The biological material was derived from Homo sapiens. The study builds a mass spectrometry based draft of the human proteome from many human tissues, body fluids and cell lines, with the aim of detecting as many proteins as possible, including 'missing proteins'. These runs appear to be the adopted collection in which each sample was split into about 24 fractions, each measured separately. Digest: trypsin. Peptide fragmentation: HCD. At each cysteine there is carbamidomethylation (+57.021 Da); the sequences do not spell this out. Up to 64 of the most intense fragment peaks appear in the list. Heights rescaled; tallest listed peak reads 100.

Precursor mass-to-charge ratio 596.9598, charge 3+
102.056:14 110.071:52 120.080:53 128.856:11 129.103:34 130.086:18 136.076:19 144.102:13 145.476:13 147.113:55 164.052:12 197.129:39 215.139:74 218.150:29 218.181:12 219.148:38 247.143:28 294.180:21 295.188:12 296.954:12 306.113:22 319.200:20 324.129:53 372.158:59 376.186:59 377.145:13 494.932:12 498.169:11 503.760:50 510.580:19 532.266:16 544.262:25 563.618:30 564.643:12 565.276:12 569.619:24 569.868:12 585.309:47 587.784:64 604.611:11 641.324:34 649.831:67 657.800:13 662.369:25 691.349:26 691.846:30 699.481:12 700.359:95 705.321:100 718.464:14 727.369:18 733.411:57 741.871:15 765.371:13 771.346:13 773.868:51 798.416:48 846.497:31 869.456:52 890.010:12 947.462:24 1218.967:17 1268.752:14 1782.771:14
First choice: ELM[Oxidation]TEGEHIATEITAK, almost certain
PTMs: oxidation on M3
Chemical formula: C75H125N19O29S
Calculated monoisotopic mass: 1787.8611 Da
Precursor mass error: -2.0 ppm
Bonds covered: 10 of 15
Residues whose order the peaks leave open: E1-L2, G6-H8, T11-I13
Assignments: 102.056 = a1, 110.071 = H immonium, 129.103 = y1-H2O, 130.086 = y1-NH3, 147.113 = y1, 215.139 = a2, 218.150 = y2, 319.200 = y3, 324.129 = internal GEH, 372.158 = b3-H2O, 585.309 = y11(2+), 641.324 = y12-NH3(2+), 649.831 = y12(2+), 662.369 = y6, 691.349 = y13-H2O(2+), 691.846 = y13-NH3(2+), 700.359 = y13(2+), 733.411 = y7, 741.871 = y14-CH4SO(2+), 765.371 = y14-NH3(2+), 773.868 = y14(2+), 846.497 = y8